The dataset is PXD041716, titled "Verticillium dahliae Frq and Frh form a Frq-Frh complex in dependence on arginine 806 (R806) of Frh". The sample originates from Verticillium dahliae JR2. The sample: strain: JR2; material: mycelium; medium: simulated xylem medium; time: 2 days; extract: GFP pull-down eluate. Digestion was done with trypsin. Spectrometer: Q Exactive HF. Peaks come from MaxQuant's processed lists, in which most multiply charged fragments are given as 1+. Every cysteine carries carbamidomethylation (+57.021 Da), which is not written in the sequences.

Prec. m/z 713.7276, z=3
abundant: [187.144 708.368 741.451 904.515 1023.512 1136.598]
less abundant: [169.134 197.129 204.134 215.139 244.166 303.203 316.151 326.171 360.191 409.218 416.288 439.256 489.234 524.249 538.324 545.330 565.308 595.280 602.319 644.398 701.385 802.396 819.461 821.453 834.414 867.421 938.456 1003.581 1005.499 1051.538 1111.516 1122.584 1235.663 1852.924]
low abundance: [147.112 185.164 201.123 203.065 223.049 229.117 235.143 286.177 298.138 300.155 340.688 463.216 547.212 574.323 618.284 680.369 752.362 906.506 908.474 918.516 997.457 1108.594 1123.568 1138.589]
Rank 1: TAVHDAILSDLVYPVEIVGK
Estimated probability: 99%
Lower-ranked matches: n/a
Mods: none | Calculated monoisotopic mass: 2138.1623 Da | Share of listed intensity explained: 76% | Source protein: 40S ribosomal protein S7 (BJF96_g3315, A0A2J8D313) | Position in protein: 127-146 | Neutral mass: 2138.161 Da | Order not shown by the fragments: T1-H4, S9-D10
Annotation: y1 (147.11) | y2 (204.13) | y3 (303.20) | y4 (416.29) | y5 (545.33) | y6 (644.40) | y7 (741.45) | y8 (904.52) | y9 (1003.58) | b4 (409.22) | b5 (524.25) | b6 (595.28) | b7 (708.37) | b8 (821.45) | b10 (1023.51) | b11 (1136.60) | b12 (1235.66) | y3-NH3 (286.18) | b10-H2O (1005.50) | a3 (244.17) | a7 (680.37) | a11 (1108.59) | int(PV-CO) (169.13) | int(PV) (197.13) | int(LS) (201.12) | int(SD) (203.07) | int(DL) (229.12) | int(LSD-H2O) (298.14) | int(DAI) (300.16) | int(LSD) (316.15) | int(PVE) (326.17) | int(VYP) (360.19) | int(PVEI) (439.26) | int(YPVE) (489.23) | int(PVEIV) (538.32)